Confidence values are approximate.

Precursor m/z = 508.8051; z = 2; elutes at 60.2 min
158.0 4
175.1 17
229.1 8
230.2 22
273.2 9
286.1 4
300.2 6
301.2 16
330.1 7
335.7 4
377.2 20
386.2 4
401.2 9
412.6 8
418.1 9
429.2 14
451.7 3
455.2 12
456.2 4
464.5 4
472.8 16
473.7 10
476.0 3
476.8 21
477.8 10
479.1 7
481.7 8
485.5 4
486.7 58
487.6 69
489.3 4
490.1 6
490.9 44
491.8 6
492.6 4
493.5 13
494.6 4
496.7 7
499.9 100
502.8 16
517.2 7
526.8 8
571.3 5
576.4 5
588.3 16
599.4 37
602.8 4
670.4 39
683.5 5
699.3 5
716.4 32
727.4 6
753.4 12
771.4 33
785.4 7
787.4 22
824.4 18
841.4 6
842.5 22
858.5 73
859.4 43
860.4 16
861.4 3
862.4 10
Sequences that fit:
  (+229.16)-AQAVATAR	near certain
Modified residues: a TMT 6/10/11-plex tag on the N-terminus
Chemical formula: C40[13C]4H78N13[15N]O13
Error: -2.0 ppm
Protein: Telomerase protein component 1 (Tep1, O08653)
Species: Rattus norvegicus
Neutral mass: 1015.596 Da
Stretches of unproven order: none
Interpreted peaks: 158.0: y1-NH3, 175.1: y1, 229.1: y2-NH3, 273.2: a1, 301.2: b1, 330.1: y3-NH3, 401.2: a2 or y4-NH3, 418.1: y4, 429.2: b2, 499.9: precursor-H2O++, 517.2: y5, 588.3: y6, 599.4: b4, 670.4: b5, 699.3: y7-NH3, 716.4: y7, 753.4: b6-H2O, 771.4: b6, 824.4: b7-H2O, 842.5: b7

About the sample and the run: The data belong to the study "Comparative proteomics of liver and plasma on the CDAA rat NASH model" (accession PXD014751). Sample species: Rattus norvegicus. Sample conditions: strain: Han Wistar (RjHan:WI); time: 12 weeks on diet; diet: CDAA and CSAA animals mixed in one TMT plex. Proteins were cut into peptides with trypsin. Spectra were recorded on Orbitrap Fusion Lumos using CID fragmentation. The fragment scans are low resolution (about ±0.5 m/z).